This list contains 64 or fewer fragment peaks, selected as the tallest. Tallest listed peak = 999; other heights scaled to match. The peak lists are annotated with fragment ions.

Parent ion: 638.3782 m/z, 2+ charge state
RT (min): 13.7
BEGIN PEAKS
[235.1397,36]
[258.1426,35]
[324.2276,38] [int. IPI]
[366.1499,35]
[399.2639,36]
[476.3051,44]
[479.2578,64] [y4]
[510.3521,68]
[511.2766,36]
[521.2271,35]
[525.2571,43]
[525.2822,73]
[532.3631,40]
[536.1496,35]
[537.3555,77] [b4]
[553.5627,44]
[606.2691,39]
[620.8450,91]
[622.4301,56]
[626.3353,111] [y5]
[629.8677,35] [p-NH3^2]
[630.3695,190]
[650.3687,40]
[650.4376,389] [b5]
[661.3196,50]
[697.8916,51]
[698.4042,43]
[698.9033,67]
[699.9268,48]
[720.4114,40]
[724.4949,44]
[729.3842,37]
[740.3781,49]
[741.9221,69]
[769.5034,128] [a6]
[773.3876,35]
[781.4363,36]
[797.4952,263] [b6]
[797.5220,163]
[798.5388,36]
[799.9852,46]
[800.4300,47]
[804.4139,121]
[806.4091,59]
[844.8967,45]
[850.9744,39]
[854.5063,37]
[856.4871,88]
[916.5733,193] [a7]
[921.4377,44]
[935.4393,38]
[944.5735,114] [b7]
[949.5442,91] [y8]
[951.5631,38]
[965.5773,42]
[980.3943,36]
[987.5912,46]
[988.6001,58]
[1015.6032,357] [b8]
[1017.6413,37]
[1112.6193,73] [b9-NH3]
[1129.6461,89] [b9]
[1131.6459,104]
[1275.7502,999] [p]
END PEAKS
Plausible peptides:
1) [Carbamidomethyl]-RIPILFFANK (about even)
Precursor neutral mass: 1274.742 Da

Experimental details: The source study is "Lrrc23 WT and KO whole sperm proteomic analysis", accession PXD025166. In terms of species, the sample is from Mus musculus. Conditions of this sample: material: sperm; genotype: wild type; extract: urea lysate, trypsin digest. Proteins were cut into peptides with trypsin. Note that the instrument was timsTOF Pro.